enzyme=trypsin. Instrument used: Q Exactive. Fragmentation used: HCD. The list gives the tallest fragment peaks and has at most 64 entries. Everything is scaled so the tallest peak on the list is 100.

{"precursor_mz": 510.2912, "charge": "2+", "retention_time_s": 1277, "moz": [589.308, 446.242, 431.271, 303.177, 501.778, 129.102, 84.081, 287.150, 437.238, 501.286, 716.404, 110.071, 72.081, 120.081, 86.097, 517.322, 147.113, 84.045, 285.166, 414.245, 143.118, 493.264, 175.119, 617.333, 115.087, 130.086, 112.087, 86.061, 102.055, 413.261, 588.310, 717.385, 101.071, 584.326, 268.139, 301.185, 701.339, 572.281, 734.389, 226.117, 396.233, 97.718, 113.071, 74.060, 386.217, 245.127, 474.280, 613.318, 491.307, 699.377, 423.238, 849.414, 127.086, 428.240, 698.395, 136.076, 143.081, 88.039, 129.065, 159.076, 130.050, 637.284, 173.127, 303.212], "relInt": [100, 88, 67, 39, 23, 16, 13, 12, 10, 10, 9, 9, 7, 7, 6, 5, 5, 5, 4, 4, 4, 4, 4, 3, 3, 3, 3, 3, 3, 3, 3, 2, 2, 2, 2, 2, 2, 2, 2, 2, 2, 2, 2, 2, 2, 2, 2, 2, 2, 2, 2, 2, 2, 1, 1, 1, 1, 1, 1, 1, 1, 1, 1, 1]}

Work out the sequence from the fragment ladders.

A precursor at m/z 510.2912 with charge 2+ means a neutral mass of 1018.568 Da.

y-ion series, C-terminus onward, starting at 19.018 (water plus a proton):
y1 147.113: +128.095 = K
y2 303.212: +156.099 = R
y3 431.271: +128.059 = Q
y? 617.333: +186.062 = a gap that fits W, or A + D, or E + G (order open)
y? 716.404: +99.071 = V
Last y -> MH+ (whole peptide): 303.17 = a gap that fits F + R (order open)

b series, reading in from the N-terminus, initial value a proton (1.007):
b? 474.280: +473.273 = residues left unassigned
b? 589.308: +115.028 = D
Subtracting water and the last b ion from MH+: 412.26 = residues left unassigned

b 474.280 plus y 617.333 differs from the neutral mass plus two protons by 71.03 = A

What the steps support is [303.17]VADQRK; they leave the rest open.

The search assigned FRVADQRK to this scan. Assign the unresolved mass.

- FR: calculated 303.170, observed 303.17
Calculated mass 1018.567 Da; observed 1018.568 Da.

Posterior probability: 99%
Assignments: y1 147.11 | y2 303.21 | y3 431.27 | y5 617.33 | y6 716.40 | b4 474.28 | b5 589.31 | b7++ 437.24 | y1-H2O 129.10 | y1-NH3 130.09 | y3-H2O 413.26 | y3-NH3 414.25 | y6-H2O 698.40 | y6-NH3 699.38 | b2-NH3 287.15 | b3-NH3 386.22 | b5-NH3 572.28 | parent-H2O++ 501.29 | parent-NH3++ 501.78 | int(QR) 285.17 | imm V 72.08 | imm Q-NH3 84.05 | imm K-NH3 84.08 | imm D 88.04 | imm Q 101.07 | imm R-NH3 112.09 | imm F 120.08